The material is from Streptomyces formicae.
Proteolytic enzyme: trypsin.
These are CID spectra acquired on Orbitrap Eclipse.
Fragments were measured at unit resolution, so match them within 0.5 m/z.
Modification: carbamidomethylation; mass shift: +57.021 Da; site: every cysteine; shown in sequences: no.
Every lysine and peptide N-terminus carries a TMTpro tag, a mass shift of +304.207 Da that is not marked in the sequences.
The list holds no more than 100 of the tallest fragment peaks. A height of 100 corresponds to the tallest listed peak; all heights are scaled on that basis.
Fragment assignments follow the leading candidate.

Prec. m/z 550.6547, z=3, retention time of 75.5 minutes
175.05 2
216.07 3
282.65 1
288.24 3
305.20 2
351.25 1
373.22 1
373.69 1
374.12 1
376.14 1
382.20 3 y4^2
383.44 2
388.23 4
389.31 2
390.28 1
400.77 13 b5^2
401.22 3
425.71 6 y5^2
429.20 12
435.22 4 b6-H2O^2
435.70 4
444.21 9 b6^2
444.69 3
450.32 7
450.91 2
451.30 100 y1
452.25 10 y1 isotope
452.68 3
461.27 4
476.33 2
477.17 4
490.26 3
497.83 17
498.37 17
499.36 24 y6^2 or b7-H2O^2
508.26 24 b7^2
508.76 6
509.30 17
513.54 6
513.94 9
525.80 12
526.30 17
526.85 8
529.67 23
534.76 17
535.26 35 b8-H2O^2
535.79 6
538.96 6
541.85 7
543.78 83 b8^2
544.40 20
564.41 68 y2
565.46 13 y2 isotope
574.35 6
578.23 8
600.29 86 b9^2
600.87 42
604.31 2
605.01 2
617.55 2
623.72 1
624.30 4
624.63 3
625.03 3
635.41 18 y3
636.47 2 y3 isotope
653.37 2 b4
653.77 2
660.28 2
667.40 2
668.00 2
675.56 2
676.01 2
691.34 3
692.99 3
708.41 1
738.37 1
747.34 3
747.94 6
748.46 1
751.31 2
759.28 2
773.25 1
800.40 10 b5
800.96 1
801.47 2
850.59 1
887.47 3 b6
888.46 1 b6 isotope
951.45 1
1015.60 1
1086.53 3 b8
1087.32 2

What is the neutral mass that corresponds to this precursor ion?
With 1.00728 as the proton mass, (m/z − 1.00728) × 3 = 1648.942 Da.

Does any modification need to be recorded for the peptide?
None to report.

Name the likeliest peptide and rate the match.
GFSGFSQALK (confidence 99%)

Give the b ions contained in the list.
b4, b5, b6, b7, b8 and b9.

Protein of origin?
Putative ABC transporter solute-binding protein (KY5_0887c, A0A291Q342), residues 119 to 128.

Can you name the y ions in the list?
y1, y2, y3, y4 and y5.